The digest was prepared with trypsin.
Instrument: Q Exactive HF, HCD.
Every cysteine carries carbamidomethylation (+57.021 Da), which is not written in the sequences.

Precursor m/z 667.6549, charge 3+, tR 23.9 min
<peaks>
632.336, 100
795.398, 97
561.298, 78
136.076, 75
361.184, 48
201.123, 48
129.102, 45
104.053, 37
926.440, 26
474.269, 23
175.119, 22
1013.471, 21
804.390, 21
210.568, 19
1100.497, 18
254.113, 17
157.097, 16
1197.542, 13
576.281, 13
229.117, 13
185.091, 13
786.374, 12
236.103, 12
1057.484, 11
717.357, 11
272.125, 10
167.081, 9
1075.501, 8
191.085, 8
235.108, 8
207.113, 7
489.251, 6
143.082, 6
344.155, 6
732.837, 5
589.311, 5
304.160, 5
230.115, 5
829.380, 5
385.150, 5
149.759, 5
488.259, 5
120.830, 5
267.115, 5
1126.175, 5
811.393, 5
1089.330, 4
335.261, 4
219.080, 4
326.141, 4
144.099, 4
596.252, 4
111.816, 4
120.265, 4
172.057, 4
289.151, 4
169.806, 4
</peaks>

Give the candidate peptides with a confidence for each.
DIKMTQSPSSMYASLGER
How sure: confident

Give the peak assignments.
- y1+, 175.119
- y2+, 304.160
- y3+, 361.184
- y4+, 474.269
- y5+, 561.298
- y6+, 632.336
- y7+, 795.398
- y8+, 926.440
- y9+, 1013.471
- y10+, 1100.497
- y11+, 1197.542
- b2+, 229.117
- b4+, 488.259
- b6+, 717.357
- b7+, 804.390
- b10+, 1075.501
- y3-NH3+, 344.155
- b7-H2O+, 786.374
- b10-H2O+, 1057.484
- a2+, 201.123
- int SP-CO, 157.097
- int SP-H2O, 167.081
- int SP, 185.091
- int SM-CO, 191.085
- int YA-CO, 207.113
- int SM, 219.080
- int TQ, 230.115
- int YA, 235.108
- int SPS-H2O, 254.113
- int SPS, 272.125
- int KMTQ, 489.251
- imm M, 104.053
- imm Y, 136.076

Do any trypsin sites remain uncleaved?
Missed cleavage count: 1; located after K3.

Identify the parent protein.
Ig kappa chain V-V region T1 (P01637), residues 21 to 38 (shared; other genes: 5).

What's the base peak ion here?
m/z 632.336: y6+, the last 6 residues (ASLGER), charge 1+.

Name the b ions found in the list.
b2, b4, b6, b7 and b10.